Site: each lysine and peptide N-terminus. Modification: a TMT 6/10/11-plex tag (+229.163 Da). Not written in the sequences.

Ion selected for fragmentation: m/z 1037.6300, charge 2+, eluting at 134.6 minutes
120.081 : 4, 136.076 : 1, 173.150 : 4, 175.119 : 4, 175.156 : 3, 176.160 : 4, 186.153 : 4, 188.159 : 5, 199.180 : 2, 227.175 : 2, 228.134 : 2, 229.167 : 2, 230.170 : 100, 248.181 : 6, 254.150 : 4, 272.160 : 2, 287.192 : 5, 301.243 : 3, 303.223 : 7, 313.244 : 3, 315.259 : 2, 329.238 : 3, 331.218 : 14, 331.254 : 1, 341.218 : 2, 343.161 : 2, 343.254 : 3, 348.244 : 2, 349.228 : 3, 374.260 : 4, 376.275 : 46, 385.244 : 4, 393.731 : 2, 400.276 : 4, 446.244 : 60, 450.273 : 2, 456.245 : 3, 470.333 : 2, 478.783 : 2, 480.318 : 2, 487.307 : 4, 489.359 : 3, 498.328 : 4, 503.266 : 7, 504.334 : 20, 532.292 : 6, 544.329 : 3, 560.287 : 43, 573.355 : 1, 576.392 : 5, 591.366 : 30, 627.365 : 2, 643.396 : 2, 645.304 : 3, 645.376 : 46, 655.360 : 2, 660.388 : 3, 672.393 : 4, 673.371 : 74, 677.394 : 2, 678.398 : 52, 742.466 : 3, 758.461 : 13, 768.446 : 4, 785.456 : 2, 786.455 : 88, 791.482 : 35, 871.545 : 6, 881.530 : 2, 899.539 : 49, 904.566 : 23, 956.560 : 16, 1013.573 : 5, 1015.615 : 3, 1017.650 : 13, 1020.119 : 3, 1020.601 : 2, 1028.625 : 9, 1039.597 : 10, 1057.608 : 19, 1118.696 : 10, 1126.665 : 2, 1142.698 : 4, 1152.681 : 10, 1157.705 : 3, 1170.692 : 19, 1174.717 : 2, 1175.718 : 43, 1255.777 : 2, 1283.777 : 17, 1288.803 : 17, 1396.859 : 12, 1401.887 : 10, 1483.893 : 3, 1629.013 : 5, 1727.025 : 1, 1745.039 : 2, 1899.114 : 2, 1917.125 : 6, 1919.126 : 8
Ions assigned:
- 230.170: cleaved tag
- 786.455: b6
- 673.371: b5
- 446.244: b2
- 678.398: y4
- 899.539: b7
- 376.275: y1
- 645.376: a5
- 560.287: b4
- 1175.718: y9
- 791.482: y5
- 591.366: y3
- 904.566: y6
- 504.334: y2
- 1057.608: b9
- 1170.692: b10
- 1283.777: b11
- 1288.803: y10
- 956.560: b8
- 331.218: b1
- 758.461: a6
- 1017.650: y7
- 1396.859: b12
- 1401.887: y11
- 1118.696: y8
- 1039.597: b9-18
- 1152.681: b10-18
- 1028.625: parent-18(2+)
- 503.266: b3
- 303.223: a1
- 532.292: a4
- 871.545: a7
- 1629.013: y14
- 768.446: b6-18
- 487.307: y2-17
- 385.244: int(LIGT)
- 1142.698: a10
- 254.150: int(IGT-18)
- 660.388: y4-18
- 1483.893: b13
- 1157.705: y9-18
- 655.360: b5-18
- 272.160: int(IGT)
- 227.175: int(IL)
- 343.161: int(DGGI)
- 199.180: int(IL-28)
- 881.530: b7-18
- 228.134: int(GGI)
- 1255.777: a11
- 341.218: int(GGIL)
- 573.355: y3-18
- 1727.025: y15-17
Best match: TDGGILIGTLLLSSQK
Reliability: confident, 99%
Elemental formula: C87[13C]8H166N20[15N]2O28; Calculated mass: 2073.2451 Da; Precursor mass error: +0.2 ppm; Explained intensity: 87%; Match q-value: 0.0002; Protein's organism: Drosophila melanogaster; Neutral mass: 2073.245 Da; Residues the ladder does not order: none

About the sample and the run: Organism: Drosophila melanogaster. Sample details: run type: fraction series; strain: w1118; material: thorax (skeletal muscle), male; mixed conditions: age 1 week and 8 weeks; fraction: 15. The protease used was trypsin. Acquisition: HCD on Orbitrap Fusion.